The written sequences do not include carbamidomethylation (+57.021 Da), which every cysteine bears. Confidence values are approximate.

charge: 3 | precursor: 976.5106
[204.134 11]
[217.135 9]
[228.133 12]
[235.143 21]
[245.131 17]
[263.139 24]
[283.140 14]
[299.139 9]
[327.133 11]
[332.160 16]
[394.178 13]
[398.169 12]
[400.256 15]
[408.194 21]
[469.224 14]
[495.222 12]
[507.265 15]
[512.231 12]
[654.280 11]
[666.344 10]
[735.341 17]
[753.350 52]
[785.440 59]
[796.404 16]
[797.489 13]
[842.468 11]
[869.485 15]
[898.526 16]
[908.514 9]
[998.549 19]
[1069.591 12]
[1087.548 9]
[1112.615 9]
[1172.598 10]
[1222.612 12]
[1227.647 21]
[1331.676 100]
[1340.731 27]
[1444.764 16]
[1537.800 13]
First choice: PGVVQYLGETQFAPGQWAGVVLDDPVGK
Assignment confidence: highly likely
Modified residues: none; Monoisotopic mass: 2926.4865 Da; Matched intensity: 15%; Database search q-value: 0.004; Order not shown by the fragments: P1-Q11, F12-A13, P14-W17, G19-V20, V21-D24, P25-V26, G27-K28
Ions assigned:
204.134: y2
400.256: y4
842.468: y8
998.549: y10
1069.591: y11
1537.800: y15
1172.598: b11
796.404: y16-NH3++

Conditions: Sample source (organism): Mus musculus. Recorded for this sample: genotype: wild type. Proteins were cut into peptides with trypsin. Tandem mass spectra were obtained on Q Exactive Plus by means of HCD fragmentation.